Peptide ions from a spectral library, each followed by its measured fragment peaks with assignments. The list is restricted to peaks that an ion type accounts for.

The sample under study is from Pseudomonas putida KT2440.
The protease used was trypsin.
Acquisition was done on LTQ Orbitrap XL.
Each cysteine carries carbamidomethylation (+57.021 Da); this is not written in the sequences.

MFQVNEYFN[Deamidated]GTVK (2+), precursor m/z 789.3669
120.081	11	immonium F
129.102	100	y1-H2O+
251.120	60	a2+
276.134	6	internal-FQ
279.115	13	b2+
404.249	22	y4+
407.174	48	b3+
519.277	38	y5+
641.301	5	y11-H2O++
666.340	21	y6+
829.403	19	y7+
1072.492	62	y9+
1171.565	32	y10+
Match confidence: confident